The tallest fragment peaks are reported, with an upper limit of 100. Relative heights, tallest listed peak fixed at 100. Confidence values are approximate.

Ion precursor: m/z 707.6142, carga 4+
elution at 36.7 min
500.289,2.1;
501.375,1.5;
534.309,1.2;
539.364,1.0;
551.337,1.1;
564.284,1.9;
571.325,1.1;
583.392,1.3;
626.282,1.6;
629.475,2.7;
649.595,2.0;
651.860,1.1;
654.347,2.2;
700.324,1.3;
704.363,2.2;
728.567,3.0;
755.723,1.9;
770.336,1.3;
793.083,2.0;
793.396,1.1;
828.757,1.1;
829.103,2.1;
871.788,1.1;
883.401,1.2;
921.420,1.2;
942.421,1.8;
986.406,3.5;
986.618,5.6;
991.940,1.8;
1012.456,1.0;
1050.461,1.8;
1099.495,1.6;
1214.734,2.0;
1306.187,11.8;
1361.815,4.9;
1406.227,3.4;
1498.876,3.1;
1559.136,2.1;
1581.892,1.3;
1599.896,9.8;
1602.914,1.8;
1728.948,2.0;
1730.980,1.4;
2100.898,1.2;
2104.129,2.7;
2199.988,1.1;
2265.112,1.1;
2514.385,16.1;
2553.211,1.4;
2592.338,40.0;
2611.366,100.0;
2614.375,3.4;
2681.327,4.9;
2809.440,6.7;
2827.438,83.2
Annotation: 501.375 y4; 629.475 y5 +K; 986.618 y8 +EEV; 551.337 y9^2 +D; 1214.734 y10 +L; 1361.815 y11 +F; 1498.876 y12 +H; 500.289 y12^3; 1599.896 y13 +T; 1728.948 y14 +E; 2104.129 y17 +DFL; 793.083 y19^3 +LC(+57.02); 2611.366 y21 +PH; 1306.187 y21^2; 564.284 b5; 986.406 b8 +C(+57.02)DF; 1099.495 b9 +L; 921.420 b15^2; 1050.461 b17^2 +EE; 2553.211 b21; 2681.327 b22 +K; 1581.892 y13-18; 2827.438 prec; 770.336 internal PHLC(+57.02)DF
Proposed peptides:
#1 TDPHLC(+57.02)DFLETHFLDEEVKLIKK (prob. 0.99)
Formula: C128H199N31O39S; Calculated monoisotopic mass: 2826.4262 Da; Explained intensity: 70%; Bonds covered: 17 of 22; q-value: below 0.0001; Source protein: Ferritin light chain (FTL, P02792); Residues: 122-144; Organism: Homo sapiens; Measured neutral mass: 2826.428 Da

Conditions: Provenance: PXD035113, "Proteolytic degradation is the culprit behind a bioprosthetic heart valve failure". Organism(s): Homo sapiens. Proteins were subjected to digestion with trypsin. Tandem mass spectra were obtained on maXis.